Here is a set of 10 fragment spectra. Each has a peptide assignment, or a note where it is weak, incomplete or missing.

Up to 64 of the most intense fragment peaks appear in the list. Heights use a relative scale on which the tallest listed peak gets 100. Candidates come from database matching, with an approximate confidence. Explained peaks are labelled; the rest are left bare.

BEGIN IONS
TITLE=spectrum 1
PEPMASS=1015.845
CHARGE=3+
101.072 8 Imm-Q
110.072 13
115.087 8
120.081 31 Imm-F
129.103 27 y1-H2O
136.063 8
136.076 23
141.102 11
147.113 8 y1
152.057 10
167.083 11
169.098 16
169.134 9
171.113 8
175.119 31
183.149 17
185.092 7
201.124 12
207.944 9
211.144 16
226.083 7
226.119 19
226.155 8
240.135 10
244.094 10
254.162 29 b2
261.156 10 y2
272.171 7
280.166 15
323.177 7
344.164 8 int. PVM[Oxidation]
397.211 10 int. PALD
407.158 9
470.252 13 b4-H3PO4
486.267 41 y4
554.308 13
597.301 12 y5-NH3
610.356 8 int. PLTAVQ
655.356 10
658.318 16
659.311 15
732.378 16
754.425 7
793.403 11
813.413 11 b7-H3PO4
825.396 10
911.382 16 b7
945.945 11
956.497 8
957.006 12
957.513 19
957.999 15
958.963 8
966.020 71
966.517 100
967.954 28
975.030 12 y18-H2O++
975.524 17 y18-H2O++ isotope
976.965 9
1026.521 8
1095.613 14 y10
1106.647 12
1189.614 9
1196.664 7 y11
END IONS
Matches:
1) RPS[Phospho]FPVM[Oxidation]PALDENSIVTPLTAVQPQNK (90%)
Formula: C131H214N35O44PS | Calculated mass: 3044.5042 Da | Cleavages seen: 7 of 26 | From protein: SAM and PH domain-containing protein (ham-9, Q7S041) | Taxon: Neurospora crassa

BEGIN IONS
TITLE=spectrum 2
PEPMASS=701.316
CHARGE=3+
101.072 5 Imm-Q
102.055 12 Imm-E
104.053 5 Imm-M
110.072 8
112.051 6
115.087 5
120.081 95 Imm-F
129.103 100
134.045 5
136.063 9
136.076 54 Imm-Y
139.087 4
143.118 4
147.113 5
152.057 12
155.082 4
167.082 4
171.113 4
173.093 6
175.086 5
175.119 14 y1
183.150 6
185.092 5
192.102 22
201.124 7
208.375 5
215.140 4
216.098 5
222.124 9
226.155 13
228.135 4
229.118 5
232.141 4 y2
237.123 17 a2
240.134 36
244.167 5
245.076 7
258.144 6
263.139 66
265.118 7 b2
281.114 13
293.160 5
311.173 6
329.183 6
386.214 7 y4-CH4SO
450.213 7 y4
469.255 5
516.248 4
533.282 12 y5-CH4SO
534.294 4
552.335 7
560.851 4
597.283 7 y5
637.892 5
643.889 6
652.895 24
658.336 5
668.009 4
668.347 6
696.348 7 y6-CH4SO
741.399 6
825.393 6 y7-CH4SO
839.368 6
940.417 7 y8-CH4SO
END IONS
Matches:
1) YTSQKLS[Phospho]PLDEYFAM[Oxidation]GR (75%)
2) YTSQKLSPLDEY[Phospho]FAM[Oxidation]GR (10%)
Localization is not certain.
From protein: 5-methyltetrahydropteroyltriglutamate--homocysteine S-methyltransferase (met-8, Q1K5P6) | Taxon: Neurospora crassa

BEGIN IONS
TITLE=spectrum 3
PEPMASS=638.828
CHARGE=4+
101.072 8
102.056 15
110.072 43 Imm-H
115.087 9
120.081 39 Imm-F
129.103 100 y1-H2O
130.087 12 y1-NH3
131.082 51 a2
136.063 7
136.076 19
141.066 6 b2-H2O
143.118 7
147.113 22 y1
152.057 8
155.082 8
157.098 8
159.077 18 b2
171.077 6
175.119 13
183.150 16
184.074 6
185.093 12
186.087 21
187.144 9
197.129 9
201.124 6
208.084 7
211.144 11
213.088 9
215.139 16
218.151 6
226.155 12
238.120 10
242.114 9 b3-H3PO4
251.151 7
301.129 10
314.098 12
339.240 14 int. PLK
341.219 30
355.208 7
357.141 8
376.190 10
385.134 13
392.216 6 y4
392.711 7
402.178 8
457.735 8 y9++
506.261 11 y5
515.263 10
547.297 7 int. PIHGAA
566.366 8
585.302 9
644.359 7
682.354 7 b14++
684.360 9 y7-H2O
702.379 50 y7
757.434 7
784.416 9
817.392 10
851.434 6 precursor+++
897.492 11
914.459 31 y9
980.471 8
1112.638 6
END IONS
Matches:
1) SAT[Phospho]GPPIHGAAIPLKFPDPVNTGSK (70%)
2) S[Phospho]ATGPPIHGAAIPLKFPDPVNTGSK (15%)
Localization is not certain.
From protein: RNA-dependent RNA polymerase (qde-1, Q1K6C4) | Taxon: Neurospora crassa

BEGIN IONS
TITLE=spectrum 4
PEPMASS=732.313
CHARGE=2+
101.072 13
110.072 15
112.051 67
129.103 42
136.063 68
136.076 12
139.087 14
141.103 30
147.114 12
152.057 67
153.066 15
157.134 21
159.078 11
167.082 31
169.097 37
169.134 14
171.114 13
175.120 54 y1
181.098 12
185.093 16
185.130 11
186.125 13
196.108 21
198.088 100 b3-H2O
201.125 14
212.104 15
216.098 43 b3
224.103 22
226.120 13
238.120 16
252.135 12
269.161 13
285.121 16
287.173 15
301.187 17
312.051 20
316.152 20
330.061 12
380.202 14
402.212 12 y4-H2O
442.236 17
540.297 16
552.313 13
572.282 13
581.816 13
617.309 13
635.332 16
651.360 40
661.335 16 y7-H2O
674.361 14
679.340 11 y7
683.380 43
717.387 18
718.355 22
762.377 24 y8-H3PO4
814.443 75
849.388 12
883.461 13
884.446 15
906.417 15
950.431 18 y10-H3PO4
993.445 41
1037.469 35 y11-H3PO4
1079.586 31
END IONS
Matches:
1) GSAISGMT[Phospho]GTTGTSR (70%)
2) GSAISGMTGTTGTS[Phospho]R (10%)
Localization is not certain.

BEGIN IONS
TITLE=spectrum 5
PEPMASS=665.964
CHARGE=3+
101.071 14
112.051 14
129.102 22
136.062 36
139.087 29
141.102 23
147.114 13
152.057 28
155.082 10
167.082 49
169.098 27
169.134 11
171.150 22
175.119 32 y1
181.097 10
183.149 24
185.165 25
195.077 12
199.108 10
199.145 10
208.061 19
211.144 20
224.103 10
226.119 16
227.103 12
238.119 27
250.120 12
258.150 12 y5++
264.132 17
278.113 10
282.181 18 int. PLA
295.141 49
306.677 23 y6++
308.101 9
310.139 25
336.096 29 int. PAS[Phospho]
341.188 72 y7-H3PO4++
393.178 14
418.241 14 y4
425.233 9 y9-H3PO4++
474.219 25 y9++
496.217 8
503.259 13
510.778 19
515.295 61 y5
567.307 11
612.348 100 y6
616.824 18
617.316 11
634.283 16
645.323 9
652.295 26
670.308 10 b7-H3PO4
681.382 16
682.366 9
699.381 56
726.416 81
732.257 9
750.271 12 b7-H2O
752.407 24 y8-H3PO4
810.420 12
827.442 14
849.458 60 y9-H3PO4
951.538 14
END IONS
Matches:
1) AST[Phospho]PETTPLAPAS[Phospho]PPATAR (35%)
2) ASTPETT[Phospho]PLAPAS[Phospho]PPATAR (30%)
3) AS[Phospho]TPETTPLAPAS[Phospho]PPATAR (15%)
4) ASTPET[Phospho]TPLAPAS[Phospho]PPATAR (10%)
Localization is not certain.
From protein: Uncharacterized protein (NCU04742, Q7S6G4) | Taxon: Neurospora crassa

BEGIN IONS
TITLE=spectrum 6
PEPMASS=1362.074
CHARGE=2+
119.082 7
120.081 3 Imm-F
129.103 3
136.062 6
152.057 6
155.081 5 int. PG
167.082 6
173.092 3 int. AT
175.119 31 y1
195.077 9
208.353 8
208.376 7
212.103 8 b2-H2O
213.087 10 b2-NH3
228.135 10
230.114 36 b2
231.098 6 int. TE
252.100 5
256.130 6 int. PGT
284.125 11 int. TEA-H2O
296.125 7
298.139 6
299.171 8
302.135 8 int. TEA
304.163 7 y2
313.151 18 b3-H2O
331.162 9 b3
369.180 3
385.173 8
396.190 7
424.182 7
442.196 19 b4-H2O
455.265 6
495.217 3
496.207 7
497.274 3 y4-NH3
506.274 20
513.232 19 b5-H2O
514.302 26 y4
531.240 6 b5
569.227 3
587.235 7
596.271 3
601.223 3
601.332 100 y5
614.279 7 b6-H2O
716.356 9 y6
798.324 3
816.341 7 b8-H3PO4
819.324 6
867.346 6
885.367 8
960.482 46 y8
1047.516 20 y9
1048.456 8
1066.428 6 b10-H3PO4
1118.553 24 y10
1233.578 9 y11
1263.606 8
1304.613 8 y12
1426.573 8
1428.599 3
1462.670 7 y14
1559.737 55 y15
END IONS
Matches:
1) TQTEATS[Phospho]DSYPGTADASPFDSPLER (45%)
2) TQTEATSDS[Phospho]YPGTADASPFDSPLER (35%)
3) TQTEAT[Phospho]SDSYPGTADASPFDSPLER (20%)
Localization is not certain.
From protein: Delta-12 fatty acid desaturase (ods, Q7S463) | Taxon: Neurospora crassa

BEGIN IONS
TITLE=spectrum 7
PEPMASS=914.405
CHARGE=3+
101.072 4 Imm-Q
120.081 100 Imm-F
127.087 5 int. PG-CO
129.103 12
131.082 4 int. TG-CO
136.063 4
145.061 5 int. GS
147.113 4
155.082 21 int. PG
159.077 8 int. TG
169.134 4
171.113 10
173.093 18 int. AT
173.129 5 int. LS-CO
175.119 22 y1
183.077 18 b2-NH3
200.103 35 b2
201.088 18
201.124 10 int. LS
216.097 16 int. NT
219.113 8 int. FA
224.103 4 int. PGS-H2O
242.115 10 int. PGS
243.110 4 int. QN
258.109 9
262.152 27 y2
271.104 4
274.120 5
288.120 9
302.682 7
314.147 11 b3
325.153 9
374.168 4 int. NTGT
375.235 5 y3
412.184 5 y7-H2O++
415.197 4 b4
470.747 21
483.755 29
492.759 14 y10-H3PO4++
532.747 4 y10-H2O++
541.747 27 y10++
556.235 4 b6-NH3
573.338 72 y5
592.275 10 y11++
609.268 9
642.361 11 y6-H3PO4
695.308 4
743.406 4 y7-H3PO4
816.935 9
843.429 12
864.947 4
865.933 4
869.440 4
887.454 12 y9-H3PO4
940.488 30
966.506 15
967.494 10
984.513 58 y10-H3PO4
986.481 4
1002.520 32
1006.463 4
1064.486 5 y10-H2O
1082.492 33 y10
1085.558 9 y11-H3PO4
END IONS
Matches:
1) AQNTGTSTGSFGSGSFATPGSTS[Phospho]PTLSR (90%)
Formula: C110H174N33O47P | Calculated mass: 2740.1977 Da | Cleavages seen: 9 of 27 | From protein: EF hand domain-containing protein (NCU09469, Q7SC12) | Taxon: Neurospora crassa

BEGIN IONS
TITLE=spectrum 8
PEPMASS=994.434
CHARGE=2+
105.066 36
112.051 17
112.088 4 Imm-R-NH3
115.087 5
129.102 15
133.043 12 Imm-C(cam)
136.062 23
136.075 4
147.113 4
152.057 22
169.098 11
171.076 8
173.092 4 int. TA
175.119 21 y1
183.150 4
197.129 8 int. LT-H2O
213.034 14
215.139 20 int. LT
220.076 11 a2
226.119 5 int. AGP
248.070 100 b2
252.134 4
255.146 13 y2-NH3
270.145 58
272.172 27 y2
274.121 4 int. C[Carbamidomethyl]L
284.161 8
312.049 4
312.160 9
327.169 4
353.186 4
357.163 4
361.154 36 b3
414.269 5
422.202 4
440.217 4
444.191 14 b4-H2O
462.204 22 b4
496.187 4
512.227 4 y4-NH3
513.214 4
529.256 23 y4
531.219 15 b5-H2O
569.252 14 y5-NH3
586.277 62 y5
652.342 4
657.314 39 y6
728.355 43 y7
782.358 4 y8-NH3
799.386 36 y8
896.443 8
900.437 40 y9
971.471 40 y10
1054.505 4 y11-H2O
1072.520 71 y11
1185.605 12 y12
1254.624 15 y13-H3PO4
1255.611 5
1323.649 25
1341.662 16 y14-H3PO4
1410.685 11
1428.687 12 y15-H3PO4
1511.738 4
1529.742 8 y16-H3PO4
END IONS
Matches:
1) SC[Carbamidomethyl]LTSSS[Phospho]ITATAAAGPC[Carbamidomethyl]PR (70%)
2) SC[Carbamidomethyl]LTSS[Phospho]SITATAAAGPC[Carbamidomethyl]PR (25%)
Localization is not certain.
From protein: CCC1 (NCU11307, A7UWP0) | Taxon: Neurospora crassa

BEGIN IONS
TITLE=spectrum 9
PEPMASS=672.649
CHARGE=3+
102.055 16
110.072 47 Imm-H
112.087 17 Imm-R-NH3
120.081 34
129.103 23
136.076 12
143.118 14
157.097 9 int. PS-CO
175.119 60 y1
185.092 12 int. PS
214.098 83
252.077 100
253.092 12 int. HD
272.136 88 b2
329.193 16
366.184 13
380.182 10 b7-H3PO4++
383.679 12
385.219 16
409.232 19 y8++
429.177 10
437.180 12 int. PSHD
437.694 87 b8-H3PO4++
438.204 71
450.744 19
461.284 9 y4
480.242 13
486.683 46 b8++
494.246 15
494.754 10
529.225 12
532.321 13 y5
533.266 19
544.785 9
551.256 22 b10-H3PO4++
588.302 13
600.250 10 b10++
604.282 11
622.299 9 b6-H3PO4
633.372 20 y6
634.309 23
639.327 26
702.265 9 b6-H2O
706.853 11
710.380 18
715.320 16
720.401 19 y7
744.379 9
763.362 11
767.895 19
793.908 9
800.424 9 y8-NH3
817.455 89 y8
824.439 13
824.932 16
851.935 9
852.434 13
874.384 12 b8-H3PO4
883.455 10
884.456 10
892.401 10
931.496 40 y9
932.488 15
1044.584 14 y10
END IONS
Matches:
1) RDPS[Phospho]PSHDINPSTAASKR (95%)
Formula: C79H131N28O32P | Calculated mass: 2014.9222 Da | Cleavages seen: 9 of 17 | From protein: DUF1770-domain-containing protein (NCU00411, Q7RYQ0) | Taxon: Neurospora crassa

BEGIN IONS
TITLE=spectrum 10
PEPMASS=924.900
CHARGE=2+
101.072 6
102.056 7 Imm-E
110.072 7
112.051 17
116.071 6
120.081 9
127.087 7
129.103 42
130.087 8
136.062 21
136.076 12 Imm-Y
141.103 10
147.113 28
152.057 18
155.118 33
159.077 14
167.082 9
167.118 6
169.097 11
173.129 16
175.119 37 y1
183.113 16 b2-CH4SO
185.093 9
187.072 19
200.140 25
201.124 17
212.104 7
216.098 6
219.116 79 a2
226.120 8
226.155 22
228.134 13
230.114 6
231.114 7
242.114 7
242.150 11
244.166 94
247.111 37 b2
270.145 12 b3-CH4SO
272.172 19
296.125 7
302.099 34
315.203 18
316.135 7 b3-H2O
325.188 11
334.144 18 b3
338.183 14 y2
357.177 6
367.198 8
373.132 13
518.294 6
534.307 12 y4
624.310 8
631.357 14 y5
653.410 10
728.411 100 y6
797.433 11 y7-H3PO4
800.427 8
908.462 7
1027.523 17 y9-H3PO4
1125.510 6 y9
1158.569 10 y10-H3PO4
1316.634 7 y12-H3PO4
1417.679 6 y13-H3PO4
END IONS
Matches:
1) M[Oxidation]VSTGTMTES[Phospho]PPPVYR (95%)
Formula: C75H122N19O29PS2 | Calculated mass: 1847.7835 Da | Cleavages seen: 8 of 15 | From protein: non-specific serine/threonine protein kinase (stk-38, Q7SBC1) | Taxon: Neurospora crassa

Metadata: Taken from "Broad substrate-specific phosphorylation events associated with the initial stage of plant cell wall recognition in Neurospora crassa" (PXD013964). The specimen is from Neurospora crassa. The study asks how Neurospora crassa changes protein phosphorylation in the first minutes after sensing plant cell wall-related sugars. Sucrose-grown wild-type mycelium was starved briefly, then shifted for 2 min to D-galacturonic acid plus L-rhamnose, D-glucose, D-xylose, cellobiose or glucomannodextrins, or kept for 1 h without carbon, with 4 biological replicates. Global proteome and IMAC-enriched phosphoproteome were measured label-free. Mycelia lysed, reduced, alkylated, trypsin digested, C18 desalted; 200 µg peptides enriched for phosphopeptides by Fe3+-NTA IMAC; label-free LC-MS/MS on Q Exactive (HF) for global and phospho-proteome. The peptides result from digestion with trypsin.